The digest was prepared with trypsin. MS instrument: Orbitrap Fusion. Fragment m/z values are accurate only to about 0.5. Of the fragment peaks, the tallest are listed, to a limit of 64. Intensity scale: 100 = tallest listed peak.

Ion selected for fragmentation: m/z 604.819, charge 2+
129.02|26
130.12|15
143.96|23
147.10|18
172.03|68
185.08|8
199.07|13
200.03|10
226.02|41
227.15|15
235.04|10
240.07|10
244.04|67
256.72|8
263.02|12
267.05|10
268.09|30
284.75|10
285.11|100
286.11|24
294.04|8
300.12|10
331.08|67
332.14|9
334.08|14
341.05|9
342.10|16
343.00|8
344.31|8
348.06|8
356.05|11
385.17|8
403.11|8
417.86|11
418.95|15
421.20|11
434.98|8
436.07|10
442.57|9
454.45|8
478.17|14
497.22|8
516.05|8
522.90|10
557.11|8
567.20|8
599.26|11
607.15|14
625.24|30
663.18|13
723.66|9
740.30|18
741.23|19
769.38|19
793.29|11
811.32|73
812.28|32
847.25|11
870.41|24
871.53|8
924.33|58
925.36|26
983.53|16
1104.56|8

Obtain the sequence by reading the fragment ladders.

Since the precursor at m/z 604.819 has charge 2+, its neutral mass is 1207.623 Da.

The y ions, taken from the C-terminus, build up from water plus a proton (19.018):
y1 147.10: +128.08 = K/Q
y2 244.04: +96.94 = P
y3 331.08: +87.04 = S
y4 478.17: +147.09 = F
y5 625.24: +147.07 = F
y6 740.30: +115.06 = D
y7 811.32: +71.02 = A
y8 924.33: +113.01 = L/I
The last y ion falls 284.30 short of MH+, which corresponds to a gap that fits F + H, or H + M(+15.99), or K/Q + R (order open)

Stepping through the b ions from the N-terminus, beginning from a proton (1.007):
b2 172.03: +171.02 = a gap that fits G + N (order open)
b3 285.11: +113.08 = L/I

These steps get as far as (171.02 Da)LLADFFSP(K/Q), leaving the gaps open. Each L may be isoleucine.

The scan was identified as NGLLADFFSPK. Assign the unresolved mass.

171.02 Da is NG, whose residues add up to 171.064.
Calculated mass 1207.624 Da; observed 1207.623 Da.

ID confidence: 99%
Ion assignments: y1-18 129.02, a2 143.96, y1 147.10, b2 172.03, y2-18 226.02, y2 244.04, b3-18 267.05, b3-17 268.09, b3 285.11, y3 331.08, y4 478.17, b6-17 567.20, y5 625.24, y6 740.30, y7-18 793.29, y7 811.32, y7 isotope 812.28, y8 924.33, y8 isotope 925.36